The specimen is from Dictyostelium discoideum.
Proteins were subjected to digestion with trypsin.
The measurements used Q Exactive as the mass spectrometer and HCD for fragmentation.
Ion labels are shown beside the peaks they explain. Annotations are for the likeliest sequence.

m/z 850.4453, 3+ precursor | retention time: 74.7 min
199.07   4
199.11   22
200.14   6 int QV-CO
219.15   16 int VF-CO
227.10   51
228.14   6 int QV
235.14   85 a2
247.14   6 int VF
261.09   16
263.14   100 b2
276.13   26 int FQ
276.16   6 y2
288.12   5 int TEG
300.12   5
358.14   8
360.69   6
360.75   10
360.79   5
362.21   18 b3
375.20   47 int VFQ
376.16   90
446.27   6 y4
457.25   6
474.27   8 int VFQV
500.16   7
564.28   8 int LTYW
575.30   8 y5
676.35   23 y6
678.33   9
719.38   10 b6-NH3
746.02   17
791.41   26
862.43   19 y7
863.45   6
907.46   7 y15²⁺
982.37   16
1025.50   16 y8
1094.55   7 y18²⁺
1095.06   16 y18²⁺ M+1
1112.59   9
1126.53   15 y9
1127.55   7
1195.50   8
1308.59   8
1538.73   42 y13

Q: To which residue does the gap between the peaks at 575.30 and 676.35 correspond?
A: The match is threonine (T): gap 101.05, residue mass 101.05.

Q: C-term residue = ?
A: Residue: glutamate (E).

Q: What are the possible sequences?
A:
1. VYVFQVFKPSDLTYWTEGLKE (confident, 99%)

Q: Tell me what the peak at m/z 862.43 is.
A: Assignment for m/z 862.43: y7, i.e. the last 7 residues (WTEGLKE), charge 1+.